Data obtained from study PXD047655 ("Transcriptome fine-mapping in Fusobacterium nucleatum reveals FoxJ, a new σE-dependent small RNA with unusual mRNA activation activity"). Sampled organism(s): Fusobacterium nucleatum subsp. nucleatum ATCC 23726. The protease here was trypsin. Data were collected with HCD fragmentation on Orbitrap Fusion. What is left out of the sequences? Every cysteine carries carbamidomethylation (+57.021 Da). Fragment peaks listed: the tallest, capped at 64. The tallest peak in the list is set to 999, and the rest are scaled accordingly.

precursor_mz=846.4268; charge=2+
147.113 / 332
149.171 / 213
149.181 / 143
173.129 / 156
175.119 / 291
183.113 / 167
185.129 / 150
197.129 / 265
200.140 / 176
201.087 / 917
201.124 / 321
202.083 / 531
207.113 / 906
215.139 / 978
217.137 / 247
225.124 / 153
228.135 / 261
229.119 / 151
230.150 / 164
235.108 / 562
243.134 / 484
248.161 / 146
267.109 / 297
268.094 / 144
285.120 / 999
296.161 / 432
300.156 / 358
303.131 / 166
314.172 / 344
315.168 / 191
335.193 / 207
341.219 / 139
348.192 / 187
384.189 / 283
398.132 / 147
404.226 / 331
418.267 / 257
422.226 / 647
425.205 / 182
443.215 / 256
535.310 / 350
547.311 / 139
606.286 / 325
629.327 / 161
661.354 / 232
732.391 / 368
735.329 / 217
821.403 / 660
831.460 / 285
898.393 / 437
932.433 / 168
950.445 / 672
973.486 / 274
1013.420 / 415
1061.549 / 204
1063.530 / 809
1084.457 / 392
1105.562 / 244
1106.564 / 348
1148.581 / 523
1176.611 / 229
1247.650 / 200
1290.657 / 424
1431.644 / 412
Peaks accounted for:
- y1 +K, 147.11
- y2 +T, 248.16
- y3 +S, 335.19
- y4 +S, 422.23
- y5 +I, 535.31
- y8 +GND, 821.40
- y9 +E, 950.45
- y10 +L, 1063.53
- y11 +L, 1176.61
- y12 +N, 1290.66
- b2 +NS, 202.08
- b3 +T, 303.13
- b6 +VNL, 629.33
- y2-H2O, 230.15
- y9-H2O, 932.43
- b3-H2O, 285.12
- b4-H2O, 384.19
- int. LEG, 300.16
- int. TVN, 315.17
- int. NLL, 341.22
Best candidate: NSTVNLLEGNDISSTK
Probability: 0.99
Chemical formula: C69H118N20O29 | Error: +1.0 ppm | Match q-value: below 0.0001 | Protein match: Autotransporter beta-domain protein (HMPREF0397_1283, D5RDJ8) | Location: 1303-1318 | Observed mass: 1690.839 Da | Residues whose order the peaks leave open: N1-S2, G9-D11